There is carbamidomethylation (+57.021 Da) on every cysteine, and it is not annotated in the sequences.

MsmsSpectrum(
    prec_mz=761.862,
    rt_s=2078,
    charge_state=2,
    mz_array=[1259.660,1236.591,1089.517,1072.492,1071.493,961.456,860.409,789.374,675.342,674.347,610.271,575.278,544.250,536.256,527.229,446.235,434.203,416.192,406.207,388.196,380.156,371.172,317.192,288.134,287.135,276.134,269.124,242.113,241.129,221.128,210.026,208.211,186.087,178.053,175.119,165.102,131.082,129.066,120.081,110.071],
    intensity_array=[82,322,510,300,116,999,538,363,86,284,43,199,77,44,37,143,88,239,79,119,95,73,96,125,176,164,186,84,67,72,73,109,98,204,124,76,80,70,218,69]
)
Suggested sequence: GAGTFQTADVEEAAR [99%]
PTMs: none
Explained intensity: 77%
Organism: Amycolatopsis mediterranei
Stretches of unproven order: G1-A2
Annotation:
mz,ion
961.456,y9
860.409,y8
1089.517,y10
789.374,y7
1236.591,y11
1072.492,y10-NH3
674.347,y6
416.192,b5-H2O
120.081,imm(F)
575.278,y5
269.124,b4-H2O
287.135,b4
276.134,int(FQ)
446.235,y4
175.119,y1
186.087,b3
317.192,y3
434.203,b5
406.207,a5
544.250,b6-H2O
129.066,b2
536.256,y10-H2O++

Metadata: Taxon: Amycolatopsis mediterranei S699. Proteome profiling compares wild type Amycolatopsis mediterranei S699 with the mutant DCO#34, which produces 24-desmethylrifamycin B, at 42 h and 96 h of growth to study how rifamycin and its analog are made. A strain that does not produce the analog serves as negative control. Sample conditions: material: cells. enzyme=trypsin. Acquired on Q Exactive.